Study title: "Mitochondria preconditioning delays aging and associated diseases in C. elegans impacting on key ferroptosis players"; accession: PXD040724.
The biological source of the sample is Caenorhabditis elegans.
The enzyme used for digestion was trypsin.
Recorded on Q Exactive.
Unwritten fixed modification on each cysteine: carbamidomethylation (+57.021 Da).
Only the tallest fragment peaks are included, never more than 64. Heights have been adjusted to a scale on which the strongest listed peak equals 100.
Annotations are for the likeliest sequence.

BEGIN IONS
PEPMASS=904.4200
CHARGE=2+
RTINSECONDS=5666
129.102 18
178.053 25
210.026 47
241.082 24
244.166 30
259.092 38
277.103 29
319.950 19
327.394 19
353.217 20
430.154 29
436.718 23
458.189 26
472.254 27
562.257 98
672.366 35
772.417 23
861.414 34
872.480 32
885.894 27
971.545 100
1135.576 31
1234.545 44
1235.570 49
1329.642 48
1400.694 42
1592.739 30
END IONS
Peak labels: 277.103 y2 +EE; 472.254 b4; 672.366 b6 +SI; 872.480 b8 +SL; 971.545 b9 +V; 1329.642 b12 +NED; 1400.694 b13 +A; 259.092 y2-H2O; 430.154 internal NEDA; 458.189 internal VNED
Assignment: SRVESISLVNEDAMEE, probability 0.90
PTMs: none
Molecular formula: C73H122N20O31S
Cleavages seen: 7 of 15
Source protein: Pre-rRNA-processing protein TSR1 homolog (tag-151, Q19329)
Location: 770-785
Taxon: Caenorhabditis elegans
Precursor neutral mass: 1806.825 Da
Residues the ladder does not order: S1-E4, S5-I6, S7-L8, N10-D12